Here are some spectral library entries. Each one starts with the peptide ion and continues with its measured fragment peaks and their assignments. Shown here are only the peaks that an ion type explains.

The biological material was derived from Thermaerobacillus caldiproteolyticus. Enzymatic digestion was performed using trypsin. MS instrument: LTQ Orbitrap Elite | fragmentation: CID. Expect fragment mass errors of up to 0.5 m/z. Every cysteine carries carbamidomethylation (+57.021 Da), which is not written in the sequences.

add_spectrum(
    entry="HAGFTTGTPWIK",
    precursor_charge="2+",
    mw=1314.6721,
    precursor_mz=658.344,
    mz=[209.01,413.17,446.25,543.25,544.26,615.30,626.42,649.54,701.46,773.33,802.45,903.52,904.49,1050.61,1056.46,1107.57,1108.61,1169.68,1178.58,1179.61],
    rel=[16,8,8,20,9,6,31,100,7,14,7,18,6,8,11,50,26,17,12,9],
    label=["b2","b4","y3","y4","y4 13C","b6","y5-18","prec-18(2+)","y6","b8","y7","y8","y8 13C","y9","b10","y10","y10 13C","b11","y11","y11 13C"]
)
Match confidence: confident

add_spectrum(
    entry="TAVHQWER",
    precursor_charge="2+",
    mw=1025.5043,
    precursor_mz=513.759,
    mz=[173.21,175.25,254.24,272.15,304.16,378.29,409.22,410.24,427.89,463.37,490.23,505.07,537.25,538.26,600.28,618.33,619.30,723.34,755.38,756.36,834.49,852.38,853.39,854.40,855.47],
    rel=[15,10,3,5,7,100,25,5,95,13,37,63,14,3,7,73,21,4,78,29,3,14,5,17,7],
    label=["b2","y1","b3-18","b3","y2","y5(2+)","b4","b4 13C","y6(2+)","y7(2+)","y3","prec-18(2+)","b5","b5 13C","y4-18","y4","y4 13C","b6","y5","y5 13C","b7-18","b7","b7 13C","y6","y6 13C"]
)
Match confidence: confident

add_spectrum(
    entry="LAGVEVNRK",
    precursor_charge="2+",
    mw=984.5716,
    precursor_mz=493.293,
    mz=[157.07,185.06,242.10,313.22,341.20,372.72,401.29,417.30,436.91,470.39,484.66,516.35,517.33,627.41,628.39,645.41,646.40,744.49,801.52,802.49,839.60,872.53],
    rel=[7,9,11,24,6,6,73,14,45,15,100,28,8,5,5,77,24,7,34,16,6,4],
    label=["a2","b2","b3","a4","b4","y6(2+)","y7(2+)","y3","y8(2+)","b5","prec-18(2+)","y4","y4 13C","y5-18","y5-17","y5","y5 13C","y6","y7","y7 13C","b8","y8"]
)
Match confidence: confident

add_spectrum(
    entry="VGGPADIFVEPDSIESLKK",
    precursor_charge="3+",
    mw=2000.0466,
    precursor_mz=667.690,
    mz=[508.62,597.03,604.39,615.86,623.08,696.39,752.90,757.54,810.80,846.02,894.54,922.93,951.95,1016.67,1017.77,1145.64],
    rel=[12,24,3,31,6,15,8,3,18,6,11,20,100,8,4,2],
    label=["y9(2+)","y16(3+)","y5","y17(3+)","y11(2+)","y12(2+)","y13(2+)","b8","y14(2+)","y15(2+)","y16(2+)","y17(2+)","y18(2+)","y9","y9 13C","y10"]
)
Match confidence: confident

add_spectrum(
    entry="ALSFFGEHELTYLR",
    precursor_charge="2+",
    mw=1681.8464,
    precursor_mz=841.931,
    mz=[401.22,451.27,552.36,553.32,633.11,665.48,666.45,706.69,734.41,750.30,794.52,795.52,832.89,889.47,890.50,931.57,932.57,1018.58,1019.72,1060.66,1061.63,1117.67,1118.67,1131.64,1132.60,1232.69,1264.73,1265.70,1498.84,1508.86,1509.81],
    rel=[5,11,24,6,35,27,9,46,6,100,32,11,23,12,5,52,27,16,7,16,9,82,49,14,6,9,34,21,5,7,5],
    label=["b4-18","y3","y4","y4 13C","y10(2+)","y5","y5 13C","y11(2+)","b7-18","y12(2+)","y6","y6 13C","prec-18(2+)","b8","b8 13C","y7","y7 13C","b9","b9 13C","y8","y8 13C","y9","y9 13C","b10","b10 13C","b11","y10","y10 13C","y12","b13","b13 13C"]
)
Match confidence: confident

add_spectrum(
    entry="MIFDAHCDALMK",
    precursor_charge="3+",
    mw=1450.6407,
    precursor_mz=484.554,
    mz=[217.06,245.08,462.48,473.31,507.35,530.79,604.41,661.01,737.34],
    rel=[14,6,3,13,2,2,100,30,1],
    label=["a2","b2","y4","y8(2+)","b4","y9(2+)","y10(2+)","y11(2+)","y6"]
)
Match confidence: confident